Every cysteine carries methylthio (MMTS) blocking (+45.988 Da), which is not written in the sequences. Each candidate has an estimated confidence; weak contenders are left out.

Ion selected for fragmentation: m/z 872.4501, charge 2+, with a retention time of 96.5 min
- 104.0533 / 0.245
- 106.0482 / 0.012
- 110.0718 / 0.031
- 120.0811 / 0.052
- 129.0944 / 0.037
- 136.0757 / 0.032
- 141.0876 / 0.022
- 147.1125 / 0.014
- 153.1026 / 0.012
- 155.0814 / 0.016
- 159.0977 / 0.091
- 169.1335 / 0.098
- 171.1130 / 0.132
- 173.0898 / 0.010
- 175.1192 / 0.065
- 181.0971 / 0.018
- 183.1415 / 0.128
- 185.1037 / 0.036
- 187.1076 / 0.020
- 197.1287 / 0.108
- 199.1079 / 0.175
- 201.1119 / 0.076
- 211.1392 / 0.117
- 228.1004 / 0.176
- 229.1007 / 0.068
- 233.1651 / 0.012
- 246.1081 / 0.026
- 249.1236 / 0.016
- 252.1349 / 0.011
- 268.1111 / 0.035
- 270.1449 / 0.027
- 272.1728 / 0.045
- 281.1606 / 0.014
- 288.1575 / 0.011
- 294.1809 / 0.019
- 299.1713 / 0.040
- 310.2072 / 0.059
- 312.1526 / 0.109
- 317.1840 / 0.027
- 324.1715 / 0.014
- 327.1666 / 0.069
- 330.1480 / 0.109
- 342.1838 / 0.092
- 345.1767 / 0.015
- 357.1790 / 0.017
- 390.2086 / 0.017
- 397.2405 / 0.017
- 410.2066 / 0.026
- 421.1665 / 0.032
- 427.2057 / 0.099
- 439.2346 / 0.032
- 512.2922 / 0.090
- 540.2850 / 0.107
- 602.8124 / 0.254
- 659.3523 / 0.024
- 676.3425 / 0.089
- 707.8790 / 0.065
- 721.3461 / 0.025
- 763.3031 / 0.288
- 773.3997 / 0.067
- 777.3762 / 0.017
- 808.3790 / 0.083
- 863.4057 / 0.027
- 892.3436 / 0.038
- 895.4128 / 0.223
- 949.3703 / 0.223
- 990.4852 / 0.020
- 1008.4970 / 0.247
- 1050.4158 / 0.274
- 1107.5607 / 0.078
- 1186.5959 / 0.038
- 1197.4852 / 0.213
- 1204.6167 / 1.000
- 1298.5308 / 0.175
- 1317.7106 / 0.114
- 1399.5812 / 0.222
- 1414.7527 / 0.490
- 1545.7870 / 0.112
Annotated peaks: {"y1": 175.1192, "y3": 390.2086, "y6": 721.3461, "y7": 808.3790, "y8": 895.4128, "y9": 1008.4970, "y10": 1107.5607, "y11": 1204.6167, "y11 2+": 602.8124, "y12": 1317.7106, "y12 2+": 659.3523, "y13": 1414.7527, "y13 2+": 707.8790, "y14": 1545.7870, "y14 2+": 773.3997, "b2": 199.1079, "b3": 330.1480, "b4": 427.2057, "b5": 540.2850, "y9-H2O": 990.4852, "y11-H2O": 1186.5959, "b2-H2O": 181.0971, "a2": 171.1130, "a5": 512.2922, "int PV-CO": 169.1335, "int PV": 197.1287, "int PM": 229.1007, "int ISS-H2O": 270.1449, "int ISS": 288.1575, "int MPL": 342.1838, "int PMPL": 439.2346, "imm M": 104.0533}
Putative IDs:
- TPMPLPVISSTTENTR [99%]
Formula: C74H126N20O26S
Backbone bonds with an ion: 11 of 15
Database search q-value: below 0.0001
Observed mass: 1742.886 Da
Probable second peptide in the scan: ASSVTTFTGEPNMCPR/2 at m/z 872.38, with b3 246.1081, y2 272.1728, b4 345.1767, y3 421.1665, y6 763.3031, y7 892.3436, y8 949.3703, y9 1050.4158, y10 1197.4852, y11 1298.5308, y12 1399.5812

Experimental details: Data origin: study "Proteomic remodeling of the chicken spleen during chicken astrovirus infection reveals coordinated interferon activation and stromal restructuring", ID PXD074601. The specimen is from Gallus gallus. Recorded for this sample: strain: specific-pathogen-free White Leghorn; material: spleen; time: 4 days post-infection. For digestion, trypsin was used. Spectra were acquired on Q Exactive.